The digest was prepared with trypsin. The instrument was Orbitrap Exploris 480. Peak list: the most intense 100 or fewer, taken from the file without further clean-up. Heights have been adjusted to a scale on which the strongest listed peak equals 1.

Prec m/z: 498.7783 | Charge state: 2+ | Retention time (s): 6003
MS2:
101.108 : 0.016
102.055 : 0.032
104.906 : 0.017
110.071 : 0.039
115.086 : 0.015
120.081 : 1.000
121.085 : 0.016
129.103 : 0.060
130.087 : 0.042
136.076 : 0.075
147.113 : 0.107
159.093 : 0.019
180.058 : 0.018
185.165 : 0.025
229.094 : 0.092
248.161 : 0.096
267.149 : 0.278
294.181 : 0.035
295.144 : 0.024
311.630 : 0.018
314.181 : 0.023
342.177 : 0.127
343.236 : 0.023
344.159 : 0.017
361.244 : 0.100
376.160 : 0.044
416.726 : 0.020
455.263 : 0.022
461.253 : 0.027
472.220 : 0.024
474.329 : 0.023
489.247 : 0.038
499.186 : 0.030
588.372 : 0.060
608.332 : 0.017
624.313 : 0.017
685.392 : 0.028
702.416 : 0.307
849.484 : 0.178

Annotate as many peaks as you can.
immonium K = 101.108, immonium F = 120.081, immonium F 13C = 121.085, y1-H2O = 129.103, y1-NH3 = 130.087, y1 = 147.113, int(NN) = 229.094, y2 = 248.161, a2 = 267.149, b2 = 295.144, int(NNI) = 342.177, y3-H2O = 343.236, y3 = 361.244, int(FNN) = 376.160, int(NNIL) = 455.263, y4 = 474.329, int(FNNI) = 489.247, y5 = 588.372, y6-NH3 = 685.392, y6 = 702.416, y7 = 849.484

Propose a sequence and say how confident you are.
FFNNILTK
Match probability: 0.99

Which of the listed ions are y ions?
y1, y2, y3, y4, y5, y6 and y7.